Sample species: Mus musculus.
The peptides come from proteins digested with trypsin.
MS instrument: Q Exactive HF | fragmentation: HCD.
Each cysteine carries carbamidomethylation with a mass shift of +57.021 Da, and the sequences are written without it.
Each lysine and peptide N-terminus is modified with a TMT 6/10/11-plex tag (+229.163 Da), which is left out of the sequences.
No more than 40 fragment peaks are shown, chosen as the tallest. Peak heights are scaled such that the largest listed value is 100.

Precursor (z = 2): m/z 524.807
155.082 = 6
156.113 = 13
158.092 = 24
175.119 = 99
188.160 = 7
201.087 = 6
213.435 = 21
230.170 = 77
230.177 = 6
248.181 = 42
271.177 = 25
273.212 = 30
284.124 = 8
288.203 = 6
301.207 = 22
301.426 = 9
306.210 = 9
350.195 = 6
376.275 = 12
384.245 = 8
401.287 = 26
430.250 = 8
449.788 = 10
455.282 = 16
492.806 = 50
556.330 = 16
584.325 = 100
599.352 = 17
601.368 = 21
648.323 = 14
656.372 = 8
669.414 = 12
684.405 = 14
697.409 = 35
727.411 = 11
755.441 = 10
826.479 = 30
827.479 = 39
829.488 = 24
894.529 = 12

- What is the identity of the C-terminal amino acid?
  Arginine (R)

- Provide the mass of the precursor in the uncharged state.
  1047.599 Da, where the mass equals 2 times (m/z − 1.00728).

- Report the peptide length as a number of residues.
  7 residues.

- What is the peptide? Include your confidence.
  AM[Oxidation]AEILR 0.99

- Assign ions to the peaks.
  158.092 → y1-NH3
175.119 → y1
230.170 → cleaved tag
271.177 → y2-NH3
273.212 → a1
288.203 → y2
301.207 → b1
384.245 → b2-CH4SO
401.287 → y3
455.282 → b3-CH4SO
492.806 → precursor-CH4SO++
584.325 → b4-CH4SO
601.368 → y5
648.323 → b4
684.405 → y6-CH4SO
697.409 → b5-CH4SO

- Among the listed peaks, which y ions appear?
  y1, y2, y3 and y5.

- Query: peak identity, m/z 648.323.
  At m/z 648.323 the ion is b4, which denotes the first 4 residues (AMAE), charge 1+.

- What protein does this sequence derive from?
  Metabotropic glutamate receptor 2 (Grm2, Q14BI2), residues 194 to 200; number of other genes with the same peptide: 1.